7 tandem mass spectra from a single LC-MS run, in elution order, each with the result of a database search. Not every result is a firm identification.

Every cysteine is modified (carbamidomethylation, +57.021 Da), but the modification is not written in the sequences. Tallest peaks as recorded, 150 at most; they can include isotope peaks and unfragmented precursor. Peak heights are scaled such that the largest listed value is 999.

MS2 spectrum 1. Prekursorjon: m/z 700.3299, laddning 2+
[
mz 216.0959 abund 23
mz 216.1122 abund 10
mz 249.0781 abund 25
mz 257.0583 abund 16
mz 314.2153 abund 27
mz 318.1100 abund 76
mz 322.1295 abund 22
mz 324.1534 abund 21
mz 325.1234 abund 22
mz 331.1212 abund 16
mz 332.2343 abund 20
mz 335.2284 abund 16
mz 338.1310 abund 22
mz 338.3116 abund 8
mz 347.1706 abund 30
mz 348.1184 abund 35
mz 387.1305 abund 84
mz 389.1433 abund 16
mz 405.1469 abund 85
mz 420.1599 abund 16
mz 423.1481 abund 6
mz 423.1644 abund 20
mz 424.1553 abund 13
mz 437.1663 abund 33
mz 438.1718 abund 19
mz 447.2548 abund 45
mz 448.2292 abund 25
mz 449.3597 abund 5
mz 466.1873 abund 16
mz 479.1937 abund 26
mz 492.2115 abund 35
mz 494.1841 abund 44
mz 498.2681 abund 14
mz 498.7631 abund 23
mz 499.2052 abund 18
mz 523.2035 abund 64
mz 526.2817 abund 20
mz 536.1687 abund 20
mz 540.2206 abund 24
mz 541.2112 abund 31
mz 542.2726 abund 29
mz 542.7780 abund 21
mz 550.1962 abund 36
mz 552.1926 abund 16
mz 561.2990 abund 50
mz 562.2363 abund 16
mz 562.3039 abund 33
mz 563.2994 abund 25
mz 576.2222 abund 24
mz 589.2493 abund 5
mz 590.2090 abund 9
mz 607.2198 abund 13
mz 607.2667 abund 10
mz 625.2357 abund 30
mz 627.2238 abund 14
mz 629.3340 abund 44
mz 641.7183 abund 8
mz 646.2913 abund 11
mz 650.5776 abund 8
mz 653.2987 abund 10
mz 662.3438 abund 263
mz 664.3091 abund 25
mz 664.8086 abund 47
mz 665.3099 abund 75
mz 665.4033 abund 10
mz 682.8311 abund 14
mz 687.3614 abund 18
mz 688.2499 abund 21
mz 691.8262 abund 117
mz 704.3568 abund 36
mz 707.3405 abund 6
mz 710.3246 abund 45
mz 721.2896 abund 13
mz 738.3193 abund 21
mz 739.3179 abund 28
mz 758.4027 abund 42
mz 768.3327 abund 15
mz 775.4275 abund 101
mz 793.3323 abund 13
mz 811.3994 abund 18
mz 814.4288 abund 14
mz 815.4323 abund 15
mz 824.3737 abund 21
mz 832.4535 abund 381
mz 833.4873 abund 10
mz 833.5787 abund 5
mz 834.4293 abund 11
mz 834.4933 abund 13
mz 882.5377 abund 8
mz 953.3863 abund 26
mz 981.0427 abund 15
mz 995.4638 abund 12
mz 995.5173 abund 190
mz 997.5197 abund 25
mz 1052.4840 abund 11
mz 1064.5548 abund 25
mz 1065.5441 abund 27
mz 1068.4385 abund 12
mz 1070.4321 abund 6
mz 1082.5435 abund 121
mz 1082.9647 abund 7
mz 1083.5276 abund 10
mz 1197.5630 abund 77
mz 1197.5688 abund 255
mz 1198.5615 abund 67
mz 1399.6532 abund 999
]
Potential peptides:
* AMDSYGITNDKGK (99%)
Order not fixed by the main ion series: K11-K13
Fragment matches: 216.0959 is TN internal; 318.1100 is b_3; 332.2343 is y_3; 387.1305 is b_4-H2O; 405.1469 is b_4; 423.1481 is DSYG internal; 447.2548 is y_4; 498.2681 is y_9 2+; 550.1962 is b_5-H2O; 561.2990 is y_5; 562.3039 is y_5 isotope; 607.2198 is b_6-H2O; 625.2357 is b_6; 662.3438 is y_6; 664.8086 is y_12 2+; 665.3099 is y_12 2+ isotope; 691.8262 is p-NH3 2+; 738.3193 is b_7; 758.4027 is y_7-NH3; 775.4275 is y_7; 814.4288 is y_8-H2O; 815.4323 is y_8-NH3; 832.4535 is y_8; 953.3863 is b_9; 995.5173 is y_9; 1064.5548 is y_10-H2O; 1068.4385 is b_10; 1082.5435 is y_10; 1197.5688 is y_11; 1399.6532 is p

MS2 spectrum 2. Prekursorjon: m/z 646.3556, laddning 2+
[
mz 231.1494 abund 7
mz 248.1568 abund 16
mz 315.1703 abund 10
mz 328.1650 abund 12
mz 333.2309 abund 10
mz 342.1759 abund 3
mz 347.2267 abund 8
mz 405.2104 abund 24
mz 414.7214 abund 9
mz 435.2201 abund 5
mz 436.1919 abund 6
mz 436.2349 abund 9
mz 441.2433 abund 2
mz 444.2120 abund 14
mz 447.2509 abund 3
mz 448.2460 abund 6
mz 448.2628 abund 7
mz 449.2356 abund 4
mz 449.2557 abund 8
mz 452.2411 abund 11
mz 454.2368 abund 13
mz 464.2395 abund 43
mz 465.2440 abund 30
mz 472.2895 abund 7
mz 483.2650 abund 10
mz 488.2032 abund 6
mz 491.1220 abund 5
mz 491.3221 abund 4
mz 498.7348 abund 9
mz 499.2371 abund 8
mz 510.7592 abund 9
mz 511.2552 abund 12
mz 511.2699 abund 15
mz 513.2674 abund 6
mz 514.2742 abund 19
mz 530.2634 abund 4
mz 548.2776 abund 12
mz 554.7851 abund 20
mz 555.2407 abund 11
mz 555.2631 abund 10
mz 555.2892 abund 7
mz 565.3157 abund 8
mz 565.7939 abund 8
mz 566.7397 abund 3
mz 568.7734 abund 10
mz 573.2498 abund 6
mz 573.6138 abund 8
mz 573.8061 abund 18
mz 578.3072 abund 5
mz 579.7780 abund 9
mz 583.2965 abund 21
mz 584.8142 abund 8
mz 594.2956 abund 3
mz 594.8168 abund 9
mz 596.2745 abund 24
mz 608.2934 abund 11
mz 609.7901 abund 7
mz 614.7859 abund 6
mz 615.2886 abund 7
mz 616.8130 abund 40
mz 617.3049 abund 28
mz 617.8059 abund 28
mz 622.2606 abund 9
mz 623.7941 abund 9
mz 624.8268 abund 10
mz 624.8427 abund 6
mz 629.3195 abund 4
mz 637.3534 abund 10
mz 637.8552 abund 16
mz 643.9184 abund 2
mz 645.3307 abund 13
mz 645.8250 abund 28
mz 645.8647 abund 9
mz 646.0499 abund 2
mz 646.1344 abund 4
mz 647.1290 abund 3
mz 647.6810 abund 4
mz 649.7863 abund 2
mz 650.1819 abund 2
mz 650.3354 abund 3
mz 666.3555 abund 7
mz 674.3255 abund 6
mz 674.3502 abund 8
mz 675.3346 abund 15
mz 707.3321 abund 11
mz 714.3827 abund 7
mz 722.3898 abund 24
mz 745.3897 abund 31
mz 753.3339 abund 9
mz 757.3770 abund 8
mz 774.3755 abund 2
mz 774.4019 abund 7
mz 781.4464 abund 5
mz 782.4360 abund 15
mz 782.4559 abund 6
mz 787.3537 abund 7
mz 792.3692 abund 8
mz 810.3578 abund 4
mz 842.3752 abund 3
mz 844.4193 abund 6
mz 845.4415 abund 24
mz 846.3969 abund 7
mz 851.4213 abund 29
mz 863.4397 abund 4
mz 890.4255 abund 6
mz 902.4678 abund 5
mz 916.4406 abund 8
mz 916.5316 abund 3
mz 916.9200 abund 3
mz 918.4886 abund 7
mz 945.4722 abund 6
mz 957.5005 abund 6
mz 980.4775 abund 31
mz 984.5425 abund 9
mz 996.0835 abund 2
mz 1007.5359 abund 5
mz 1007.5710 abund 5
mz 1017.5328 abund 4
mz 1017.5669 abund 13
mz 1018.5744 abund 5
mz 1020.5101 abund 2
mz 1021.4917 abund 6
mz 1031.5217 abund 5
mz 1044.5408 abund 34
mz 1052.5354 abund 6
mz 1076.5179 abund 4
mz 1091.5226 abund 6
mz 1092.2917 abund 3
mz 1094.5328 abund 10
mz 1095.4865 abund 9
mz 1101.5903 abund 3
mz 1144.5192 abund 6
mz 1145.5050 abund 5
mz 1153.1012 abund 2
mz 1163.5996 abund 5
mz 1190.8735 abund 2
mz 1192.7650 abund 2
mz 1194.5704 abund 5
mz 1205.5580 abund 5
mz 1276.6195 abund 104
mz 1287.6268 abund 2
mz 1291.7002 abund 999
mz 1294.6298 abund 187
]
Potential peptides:
* GRAPEYVATVTK (60%)
Fragment matches: 248.1568 is y_2; 347.2267 is y_3; 464.2395 is b_9-H2O 2+; 483.2650 is a_5; 511.2552 is b_5; 514.2742 is b_10-NH3 2+; 637.3534 is p-H2O 2+; 674.3255 is b_6; 781.4464 is y_7; 844.4193 is b_8; 945.4722 is b_9; 1007.5359 is y_9; 1044.5408 is b_10; 1291.7002 is p

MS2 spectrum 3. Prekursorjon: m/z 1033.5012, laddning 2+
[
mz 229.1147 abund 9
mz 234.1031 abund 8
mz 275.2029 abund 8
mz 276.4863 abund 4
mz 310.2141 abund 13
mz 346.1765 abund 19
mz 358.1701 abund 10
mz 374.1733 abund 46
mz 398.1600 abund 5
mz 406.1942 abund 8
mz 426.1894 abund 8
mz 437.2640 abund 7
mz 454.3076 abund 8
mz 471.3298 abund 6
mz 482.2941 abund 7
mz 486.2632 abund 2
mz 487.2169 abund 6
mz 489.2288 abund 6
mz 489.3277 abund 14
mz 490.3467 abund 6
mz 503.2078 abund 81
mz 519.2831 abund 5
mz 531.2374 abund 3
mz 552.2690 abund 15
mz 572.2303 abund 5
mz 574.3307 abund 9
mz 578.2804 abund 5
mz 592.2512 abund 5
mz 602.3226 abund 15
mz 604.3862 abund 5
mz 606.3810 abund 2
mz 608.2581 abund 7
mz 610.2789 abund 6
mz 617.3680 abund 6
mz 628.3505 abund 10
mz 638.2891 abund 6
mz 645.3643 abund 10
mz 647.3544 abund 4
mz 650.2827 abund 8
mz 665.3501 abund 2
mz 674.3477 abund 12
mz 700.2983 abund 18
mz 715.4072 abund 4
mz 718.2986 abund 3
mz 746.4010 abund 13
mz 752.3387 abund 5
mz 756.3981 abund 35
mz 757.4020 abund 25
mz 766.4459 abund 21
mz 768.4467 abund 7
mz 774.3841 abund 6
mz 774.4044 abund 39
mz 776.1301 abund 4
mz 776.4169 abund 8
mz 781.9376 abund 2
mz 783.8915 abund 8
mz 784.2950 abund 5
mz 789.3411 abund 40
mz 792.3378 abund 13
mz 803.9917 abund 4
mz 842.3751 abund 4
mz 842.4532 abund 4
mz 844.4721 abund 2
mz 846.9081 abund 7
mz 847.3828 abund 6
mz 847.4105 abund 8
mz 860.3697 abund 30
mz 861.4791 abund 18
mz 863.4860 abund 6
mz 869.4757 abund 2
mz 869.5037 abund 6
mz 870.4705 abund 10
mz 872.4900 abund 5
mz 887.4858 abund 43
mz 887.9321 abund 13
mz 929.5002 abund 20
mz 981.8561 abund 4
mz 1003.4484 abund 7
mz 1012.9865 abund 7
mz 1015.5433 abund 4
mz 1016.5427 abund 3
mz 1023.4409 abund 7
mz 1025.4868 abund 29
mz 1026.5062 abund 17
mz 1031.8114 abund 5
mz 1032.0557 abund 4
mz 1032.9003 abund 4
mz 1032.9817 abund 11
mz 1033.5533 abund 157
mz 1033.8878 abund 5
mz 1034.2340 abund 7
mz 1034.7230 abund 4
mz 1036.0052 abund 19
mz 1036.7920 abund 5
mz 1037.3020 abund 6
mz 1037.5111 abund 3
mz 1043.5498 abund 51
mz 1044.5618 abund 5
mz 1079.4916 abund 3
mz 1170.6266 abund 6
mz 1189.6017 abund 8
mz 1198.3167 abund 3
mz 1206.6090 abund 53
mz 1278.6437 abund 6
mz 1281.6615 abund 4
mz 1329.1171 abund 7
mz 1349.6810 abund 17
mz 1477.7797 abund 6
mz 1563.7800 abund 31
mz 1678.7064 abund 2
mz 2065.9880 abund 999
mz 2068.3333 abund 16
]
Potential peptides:
* [-17.0265]-QYVESQAAYNYYNTLKK (90%)
Order not fixed by the main ion series: Q1-V3, S5-Q6, Y12-T14
Fragment matches: 275.2029 is y_2; 346.1765 is a_3; 358.1701 is SQAA internal; 374.1733 is b_3; 471.3298 is y_4-H2O; 503.2078 is b_4; 572.2303 is b_5-H2O; 700.2983 is b_6-H2O; 718.2986 is b_6; 766.4459 is y_6; 789.3411 is b_7; 842.3751 is b_8-H2O; 846.9081 is y_14 2+; 847.4105 is y_14 2+ isotope; 860.3697 is b_8; 887.9321 is y_15-NH3 2+; 929.5002 is y_7; 1023.4409 is b_9; 1026.5062 is y_8-NH3; 1043.5498 is y_8; 1044.5618 is y_8 isotope; 1189.6017 is y_9-NH3; 1206.6090 is y_9; 1563.7800 is y_13; 1678.7064 is b_14; 2065.9880 is p

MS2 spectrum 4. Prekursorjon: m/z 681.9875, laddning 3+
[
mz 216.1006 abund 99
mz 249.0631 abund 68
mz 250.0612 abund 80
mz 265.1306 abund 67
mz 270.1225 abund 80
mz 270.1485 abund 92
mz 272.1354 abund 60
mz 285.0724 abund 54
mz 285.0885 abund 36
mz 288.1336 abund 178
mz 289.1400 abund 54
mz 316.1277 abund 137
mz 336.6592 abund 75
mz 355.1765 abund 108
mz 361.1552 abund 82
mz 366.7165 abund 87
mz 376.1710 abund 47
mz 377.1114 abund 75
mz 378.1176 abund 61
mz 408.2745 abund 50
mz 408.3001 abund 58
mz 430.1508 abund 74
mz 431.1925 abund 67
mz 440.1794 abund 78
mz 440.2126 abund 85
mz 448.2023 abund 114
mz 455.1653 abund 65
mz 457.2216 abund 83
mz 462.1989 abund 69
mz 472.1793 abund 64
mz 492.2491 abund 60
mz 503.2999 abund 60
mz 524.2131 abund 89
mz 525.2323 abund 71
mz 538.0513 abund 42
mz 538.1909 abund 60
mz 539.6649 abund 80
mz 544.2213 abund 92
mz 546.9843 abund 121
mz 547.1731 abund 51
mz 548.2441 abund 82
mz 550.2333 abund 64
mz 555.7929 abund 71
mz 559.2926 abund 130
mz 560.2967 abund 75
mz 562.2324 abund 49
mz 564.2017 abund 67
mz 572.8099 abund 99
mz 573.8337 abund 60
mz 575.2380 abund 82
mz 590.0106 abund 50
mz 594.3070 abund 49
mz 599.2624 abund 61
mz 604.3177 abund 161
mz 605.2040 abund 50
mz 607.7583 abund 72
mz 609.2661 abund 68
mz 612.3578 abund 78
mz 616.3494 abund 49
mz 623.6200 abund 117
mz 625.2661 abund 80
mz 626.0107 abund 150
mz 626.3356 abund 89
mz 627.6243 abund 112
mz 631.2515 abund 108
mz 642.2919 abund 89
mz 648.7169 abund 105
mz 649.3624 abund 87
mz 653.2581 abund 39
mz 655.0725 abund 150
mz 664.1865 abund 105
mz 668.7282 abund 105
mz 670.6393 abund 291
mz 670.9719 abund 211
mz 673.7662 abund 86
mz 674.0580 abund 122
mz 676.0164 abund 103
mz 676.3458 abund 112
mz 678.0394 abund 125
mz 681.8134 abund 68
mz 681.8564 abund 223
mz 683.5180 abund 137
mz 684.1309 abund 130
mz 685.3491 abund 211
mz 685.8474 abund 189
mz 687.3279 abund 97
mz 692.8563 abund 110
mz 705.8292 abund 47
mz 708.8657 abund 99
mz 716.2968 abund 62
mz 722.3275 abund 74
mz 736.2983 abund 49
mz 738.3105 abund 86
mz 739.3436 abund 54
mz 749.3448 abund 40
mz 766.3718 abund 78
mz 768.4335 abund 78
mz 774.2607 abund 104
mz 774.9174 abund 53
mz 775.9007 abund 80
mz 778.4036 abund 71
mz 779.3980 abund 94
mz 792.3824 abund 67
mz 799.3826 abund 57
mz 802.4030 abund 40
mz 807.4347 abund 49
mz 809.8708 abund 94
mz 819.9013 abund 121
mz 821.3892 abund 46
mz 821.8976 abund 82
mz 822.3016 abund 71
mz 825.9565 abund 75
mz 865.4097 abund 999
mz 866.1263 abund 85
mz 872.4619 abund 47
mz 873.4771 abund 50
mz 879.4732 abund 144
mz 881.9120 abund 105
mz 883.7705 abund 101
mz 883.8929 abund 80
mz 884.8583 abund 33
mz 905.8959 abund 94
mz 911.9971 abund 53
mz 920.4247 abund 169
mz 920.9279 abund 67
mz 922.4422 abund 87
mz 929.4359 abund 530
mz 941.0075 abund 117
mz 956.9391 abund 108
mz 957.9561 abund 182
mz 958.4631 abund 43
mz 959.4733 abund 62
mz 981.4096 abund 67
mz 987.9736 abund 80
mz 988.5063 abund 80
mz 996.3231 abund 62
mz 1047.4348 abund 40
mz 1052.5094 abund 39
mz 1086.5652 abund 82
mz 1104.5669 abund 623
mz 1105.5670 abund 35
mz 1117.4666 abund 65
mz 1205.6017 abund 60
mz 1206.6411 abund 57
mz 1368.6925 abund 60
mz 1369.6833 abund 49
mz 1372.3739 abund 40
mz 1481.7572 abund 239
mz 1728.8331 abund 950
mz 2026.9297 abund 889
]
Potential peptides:
* WESCIYTPEAERDFLK (90%)
Order not fixed by the main ion series: P8-A10, E11-K16
Fragment matches: 288.1336 is a_2; 289.1400 is a_2 isotope; 316.1277 is b_2; 361.1552 is SCI internal; 377.1114 is ESC internal; 524.2131 is SCIY internal; 548.2441 is ERDF internal; 594.3070 is y_10-H2O 2+; 807.4347 is y_6; 821.3892 is y_13 2+; 821.8976 is y_13 2+ isotope; 920.4247 is y_15-H2O 2+; 920.9279 is y_15-H2O 2+ isotope; 929.4359 is y_15 2+; 1086.5652 is y_9-H2O; 1104.5669 is y_9; 1105.5670 is y_9 isotope; 1205.6017 is y_10; 1368.6925 is y_11; 1481.7572 is y_12; 1728.8331 is y_14

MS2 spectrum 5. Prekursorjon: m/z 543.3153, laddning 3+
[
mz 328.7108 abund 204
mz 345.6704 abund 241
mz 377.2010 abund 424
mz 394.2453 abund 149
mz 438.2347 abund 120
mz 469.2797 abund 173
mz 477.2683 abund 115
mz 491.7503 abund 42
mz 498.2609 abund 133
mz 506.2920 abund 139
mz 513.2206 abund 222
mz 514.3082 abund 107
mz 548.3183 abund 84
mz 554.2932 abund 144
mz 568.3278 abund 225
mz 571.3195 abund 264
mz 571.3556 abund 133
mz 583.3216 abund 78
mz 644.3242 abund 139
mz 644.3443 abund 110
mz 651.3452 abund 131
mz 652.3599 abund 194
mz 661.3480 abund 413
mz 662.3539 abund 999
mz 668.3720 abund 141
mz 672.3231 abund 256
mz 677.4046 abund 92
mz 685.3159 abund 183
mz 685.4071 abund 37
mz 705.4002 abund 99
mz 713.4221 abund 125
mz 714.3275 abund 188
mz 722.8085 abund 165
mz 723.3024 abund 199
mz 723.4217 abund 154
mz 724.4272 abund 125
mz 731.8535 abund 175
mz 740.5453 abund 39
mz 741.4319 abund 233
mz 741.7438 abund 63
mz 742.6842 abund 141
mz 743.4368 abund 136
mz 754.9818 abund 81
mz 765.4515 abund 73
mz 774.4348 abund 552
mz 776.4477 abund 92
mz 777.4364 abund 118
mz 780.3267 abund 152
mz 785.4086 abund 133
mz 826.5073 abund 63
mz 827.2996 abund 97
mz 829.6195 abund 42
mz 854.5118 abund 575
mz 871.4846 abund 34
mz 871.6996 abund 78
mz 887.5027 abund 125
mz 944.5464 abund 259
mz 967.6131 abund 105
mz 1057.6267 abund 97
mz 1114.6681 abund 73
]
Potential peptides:
* TKNGLGIGILNAVTEK (90%)
Order not fixed by the main ion series: T1-L5, N11-V13, T14-K16
Fragment matches: 377.2010 is y_3; 514.3082 is b_5; 554.2932 is b_6-NH3; 568.3278 is b_12-NH3 2+; 571.3195 is b_6; 644.3242 is y_6-NH3; 661.3480 is y_6; 668.3720 is b_14-NH3 2+; 723.4217 is b_8-H2O; 724.4272 is b_8-H2O isotope; 741.4319 is b_8; 774.4348 is y_7; 854.5118 is b_9; 887.5027 is y_8; 944.5464 is y_9; 967.6131 is b_10; 1057.6267 is y_10; 1114.6681 is y_11

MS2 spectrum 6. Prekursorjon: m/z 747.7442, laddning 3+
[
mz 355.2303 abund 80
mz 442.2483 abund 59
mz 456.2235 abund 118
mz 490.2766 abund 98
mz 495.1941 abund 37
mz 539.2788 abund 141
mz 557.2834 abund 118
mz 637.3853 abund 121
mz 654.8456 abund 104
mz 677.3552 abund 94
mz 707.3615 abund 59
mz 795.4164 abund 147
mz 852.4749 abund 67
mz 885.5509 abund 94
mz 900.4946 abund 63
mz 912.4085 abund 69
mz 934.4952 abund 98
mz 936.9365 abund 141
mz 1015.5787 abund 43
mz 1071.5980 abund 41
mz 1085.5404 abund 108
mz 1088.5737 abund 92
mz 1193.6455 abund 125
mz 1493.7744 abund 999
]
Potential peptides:
* EIAIIAHDGKKADMVQFLNK (60%)
* FLLPASDQLNADAPITLNSLK (15%)
Fragment matches for the leading candidate: 934.4952 is b_17 2+; 1193.6455 is y_10; 1493.7744 is b_14

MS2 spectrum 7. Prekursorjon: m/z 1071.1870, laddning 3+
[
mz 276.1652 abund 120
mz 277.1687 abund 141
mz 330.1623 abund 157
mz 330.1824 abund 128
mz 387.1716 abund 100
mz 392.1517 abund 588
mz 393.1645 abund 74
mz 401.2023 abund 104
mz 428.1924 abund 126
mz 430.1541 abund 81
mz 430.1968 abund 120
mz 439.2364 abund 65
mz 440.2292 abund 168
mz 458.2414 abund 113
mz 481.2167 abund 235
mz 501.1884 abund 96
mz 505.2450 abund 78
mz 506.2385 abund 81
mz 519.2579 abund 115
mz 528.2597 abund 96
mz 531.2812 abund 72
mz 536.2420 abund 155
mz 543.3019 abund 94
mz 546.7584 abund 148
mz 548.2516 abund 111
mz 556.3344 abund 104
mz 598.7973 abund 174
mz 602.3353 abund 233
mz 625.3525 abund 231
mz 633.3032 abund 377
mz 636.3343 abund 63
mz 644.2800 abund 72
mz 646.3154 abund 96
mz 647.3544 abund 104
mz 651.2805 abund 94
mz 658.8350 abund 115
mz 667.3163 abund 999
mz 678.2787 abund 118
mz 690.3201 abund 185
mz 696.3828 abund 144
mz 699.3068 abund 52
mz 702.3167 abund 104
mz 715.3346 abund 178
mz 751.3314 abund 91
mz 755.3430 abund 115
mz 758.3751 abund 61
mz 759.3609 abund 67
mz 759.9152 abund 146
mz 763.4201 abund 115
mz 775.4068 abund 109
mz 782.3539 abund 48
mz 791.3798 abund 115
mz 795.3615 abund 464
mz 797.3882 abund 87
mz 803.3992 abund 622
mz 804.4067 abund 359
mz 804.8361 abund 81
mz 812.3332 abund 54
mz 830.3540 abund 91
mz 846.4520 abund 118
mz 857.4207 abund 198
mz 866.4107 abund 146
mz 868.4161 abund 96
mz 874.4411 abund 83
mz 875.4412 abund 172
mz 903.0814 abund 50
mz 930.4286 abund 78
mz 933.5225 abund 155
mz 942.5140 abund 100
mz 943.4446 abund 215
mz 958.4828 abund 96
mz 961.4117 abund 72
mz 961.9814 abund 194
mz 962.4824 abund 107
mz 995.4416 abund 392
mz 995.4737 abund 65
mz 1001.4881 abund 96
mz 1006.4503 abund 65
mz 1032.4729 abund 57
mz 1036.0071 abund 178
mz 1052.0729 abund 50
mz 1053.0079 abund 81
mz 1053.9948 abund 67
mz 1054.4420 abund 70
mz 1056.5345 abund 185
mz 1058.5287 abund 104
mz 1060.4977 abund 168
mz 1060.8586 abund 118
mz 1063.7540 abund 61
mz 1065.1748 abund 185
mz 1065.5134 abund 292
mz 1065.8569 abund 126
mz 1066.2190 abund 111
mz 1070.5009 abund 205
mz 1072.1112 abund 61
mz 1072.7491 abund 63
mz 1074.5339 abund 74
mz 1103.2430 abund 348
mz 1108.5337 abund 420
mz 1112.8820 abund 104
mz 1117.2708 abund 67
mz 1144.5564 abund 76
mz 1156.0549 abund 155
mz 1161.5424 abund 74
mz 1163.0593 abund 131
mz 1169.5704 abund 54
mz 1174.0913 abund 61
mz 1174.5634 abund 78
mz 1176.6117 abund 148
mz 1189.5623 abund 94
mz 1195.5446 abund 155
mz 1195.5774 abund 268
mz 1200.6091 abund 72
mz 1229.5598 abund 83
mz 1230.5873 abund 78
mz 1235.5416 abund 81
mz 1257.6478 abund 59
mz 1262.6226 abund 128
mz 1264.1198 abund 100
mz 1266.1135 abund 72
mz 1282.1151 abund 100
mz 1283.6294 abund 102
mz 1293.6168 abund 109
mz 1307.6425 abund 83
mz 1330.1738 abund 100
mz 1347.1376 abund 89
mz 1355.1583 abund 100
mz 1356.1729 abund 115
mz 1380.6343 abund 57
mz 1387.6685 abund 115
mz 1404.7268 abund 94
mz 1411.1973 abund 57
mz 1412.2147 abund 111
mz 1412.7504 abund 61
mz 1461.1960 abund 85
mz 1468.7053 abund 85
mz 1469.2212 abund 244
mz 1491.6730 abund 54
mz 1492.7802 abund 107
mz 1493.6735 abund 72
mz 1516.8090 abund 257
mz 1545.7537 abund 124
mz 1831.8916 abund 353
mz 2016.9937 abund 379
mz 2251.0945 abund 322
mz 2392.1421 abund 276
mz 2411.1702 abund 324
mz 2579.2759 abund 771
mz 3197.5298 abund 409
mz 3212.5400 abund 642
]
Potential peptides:
* NNYLQGLASLTDLLDAENASLEAQNNYTR (99%)
Order not fixed by the main ion series: N1-Y3, L10-L14, D15-A16, N18-A19, T28-R29
Fragment matches: 276.1652 is y_2; 392.1517 is b_3; 401.2023 is ASLE internal; 430.1541 is DAEN internal; 439.2364 is y_3; 505.2450 is b_4; 519.2579 is NYLQ internal; 536.2420 is y_4-NH3; 633.3032 is b_5; 667.3163 is y_5; 690.3201 is b_6; 755.3430 is y_13 2+; 775.4068 is a_7; 782.3539 is y_14-NH3 2+; 795.3615 is y_6; 803.3992 is b_7; 804.4067 is b_7 isotope; 846.4520 is a_8; 857.4207 is b_8-NH3; 866.4107 is y_7; 874.4411 is b_8; 943.4446 is b_9-H2O; 995.4416 is y_8; 1056.5345 is b_10-H2O; 1060.4977 is y_19-H2O 2+; 1065.1748 is p-H2O 3+; 1065.5134 is p-H2O 3+ isotope; 1065.8569 is p-H2O 3+ 2nd isotope; 1108.5337 is y_9; 1169.5704 is y_21 2+; 1195.5774 is y_10; 1380.6343 is y_12; 1491.6730 is y_13-H2O; 1516.8090 is b_14; 1831.8916 is b_17; 2016.9937 is b_19; 2251.0945 is y_20; 2392.1421 is y_22-NH3; 2579.2759 is y_24

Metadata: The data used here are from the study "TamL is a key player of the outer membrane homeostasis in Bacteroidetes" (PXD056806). The sample was taken from Flavobacterium johnsoniae. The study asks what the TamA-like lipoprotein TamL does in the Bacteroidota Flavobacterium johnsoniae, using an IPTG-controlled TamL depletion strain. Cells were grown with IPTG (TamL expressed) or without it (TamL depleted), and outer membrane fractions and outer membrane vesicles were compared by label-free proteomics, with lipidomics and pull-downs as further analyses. Conditions of this sample: medium: CYE medium. Digest: trypsin. The instrument in this experiment was timsTOF Pro.